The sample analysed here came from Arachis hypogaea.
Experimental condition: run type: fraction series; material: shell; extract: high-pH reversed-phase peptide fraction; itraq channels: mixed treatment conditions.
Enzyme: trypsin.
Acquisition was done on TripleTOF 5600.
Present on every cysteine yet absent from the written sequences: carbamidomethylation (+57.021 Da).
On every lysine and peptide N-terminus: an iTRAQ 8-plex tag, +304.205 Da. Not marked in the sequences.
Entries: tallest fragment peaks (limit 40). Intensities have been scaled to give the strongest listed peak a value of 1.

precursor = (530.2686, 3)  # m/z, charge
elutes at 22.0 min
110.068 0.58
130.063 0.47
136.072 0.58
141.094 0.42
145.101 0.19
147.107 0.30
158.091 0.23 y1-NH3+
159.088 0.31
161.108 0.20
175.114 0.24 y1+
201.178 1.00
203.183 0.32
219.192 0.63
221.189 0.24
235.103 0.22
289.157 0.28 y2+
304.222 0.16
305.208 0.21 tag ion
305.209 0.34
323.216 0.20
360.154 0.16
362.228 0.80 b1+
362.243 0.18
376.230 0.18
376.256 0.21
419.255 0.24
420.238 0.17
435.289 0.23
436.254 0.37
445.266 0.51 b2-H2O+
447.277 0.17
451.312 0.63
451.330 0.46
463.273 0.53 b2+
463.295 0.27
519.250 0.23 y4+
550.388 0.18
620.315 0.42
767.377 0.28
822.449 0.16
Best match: GTPFDFTTENR - very strong
Mods: only the fixed ones
Theoretical neutral mass: 1587.7836 Da
Intensity explained: 22%
Bonds covered: 5 of 10
Protein: Aldose 1-epimerase (Ahy_B05g075352, A0A444Z123)
Position in protein: 215-225
Organism: Arachis hypogaea
Measured neutral mass: 1587.784 Da